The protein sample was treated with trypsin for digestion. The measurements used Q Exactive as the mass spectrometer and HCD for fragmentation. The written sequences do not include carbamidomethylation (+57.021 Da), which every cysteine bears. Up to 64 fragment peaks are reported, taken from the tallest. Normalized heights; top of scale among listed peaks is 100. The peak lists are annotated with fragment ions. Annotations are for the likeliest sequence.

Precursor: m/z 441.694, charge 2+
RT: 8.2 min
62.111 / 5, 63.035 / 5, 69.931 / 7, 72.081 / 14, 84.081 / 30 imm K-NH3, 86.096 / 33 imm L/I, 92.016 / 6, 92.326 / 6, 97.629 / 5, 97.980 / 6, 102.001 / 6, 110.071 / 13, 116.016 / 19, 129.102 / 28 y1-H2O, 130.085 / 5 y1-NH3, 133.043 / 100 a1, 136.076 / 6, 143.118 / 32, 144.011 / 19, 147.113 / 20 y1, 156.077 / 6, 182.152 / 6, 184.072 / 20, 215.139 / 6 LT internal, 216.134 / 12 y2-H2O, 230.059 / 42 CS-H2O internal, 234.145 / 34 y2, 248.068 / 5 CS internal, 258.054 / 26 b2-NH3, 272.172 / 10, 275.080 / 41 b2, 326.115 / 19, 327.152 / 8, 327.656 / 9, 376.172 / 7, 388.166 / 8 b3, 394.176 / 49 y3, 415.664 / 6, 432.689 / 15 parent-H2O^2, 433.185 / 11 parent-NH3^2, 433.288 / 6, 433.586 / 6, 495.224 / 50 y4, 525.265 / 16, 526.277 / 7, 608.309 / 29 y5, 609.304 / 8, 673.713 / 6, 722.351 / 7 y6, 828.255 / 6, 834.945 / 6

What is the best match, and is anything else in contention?
  CNLTCSK - confident, 99%

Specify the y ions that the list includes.
y1, y2, y3, y4, y5 and y6.

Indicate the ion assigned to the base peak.
m/z 133.043 = a1; the first residue (C), charge 1+, minus CO.